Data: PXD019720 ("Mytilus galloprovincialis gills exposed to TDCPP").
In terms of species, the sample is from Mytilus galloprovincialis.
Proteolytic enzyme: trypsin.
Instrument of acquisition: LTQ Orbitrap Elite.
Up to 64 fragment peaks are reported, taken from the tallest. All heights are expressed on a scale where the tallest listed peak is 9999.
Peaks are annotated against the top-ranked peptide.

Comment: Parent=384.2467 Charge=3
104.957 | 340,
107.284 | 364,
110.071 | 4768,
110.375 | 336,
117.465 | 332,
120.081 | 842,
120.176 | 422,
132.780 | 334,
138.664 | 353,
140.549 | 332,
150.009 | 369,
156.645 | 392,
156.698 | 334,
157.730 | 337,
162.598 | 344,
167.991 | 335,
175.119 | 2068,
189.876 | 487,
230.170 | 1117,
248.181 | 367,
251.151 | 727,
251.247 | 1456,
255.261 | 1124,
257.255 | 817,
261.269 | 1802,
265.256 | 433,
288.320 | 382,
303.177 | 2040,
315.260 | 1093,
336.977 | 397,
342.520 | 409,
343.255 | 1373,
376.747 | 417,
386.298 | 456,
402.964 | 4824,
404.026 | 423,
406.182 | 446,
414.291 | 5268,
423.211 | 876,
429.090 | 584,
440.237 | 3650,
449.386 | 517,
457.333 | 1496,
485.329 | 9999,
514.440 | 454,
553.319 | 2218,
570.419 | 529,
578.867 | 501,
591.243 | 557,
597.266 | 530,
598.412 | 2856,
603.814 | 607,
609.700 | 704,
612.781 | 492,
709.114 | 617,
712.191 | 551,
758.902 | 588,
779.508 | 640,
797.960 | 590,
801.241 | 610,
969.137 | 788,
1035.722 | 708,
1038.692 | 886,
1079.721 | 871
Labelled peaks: 485.329 is b3, 414.291 is b2, 110.071 is imm H, 440.237 is y3, 598.412 is b4, 553.319 is y4, 175.119 is y1, 303.177 is y2, 457.333 is a3, 343.255 is b1, 230.170 is cleaved tag, 315.260 is a1, 423.211 is y3-17, 251.151 is int. LH, 570.419 is a4, 386.298 is a2
Candidates:
1. [+229.1629]-LAALLHQR | 99%
Molecular formula: C49[13C]4H92N15[15N]O12; Calculated monoisotopic mass: 1149.7185 Da; Precursor mass error: -0.2 ppm; Explained intensity: 56%; Cleavages seen: 7 of 7; Protein's organism: Mytilus galloprovincialis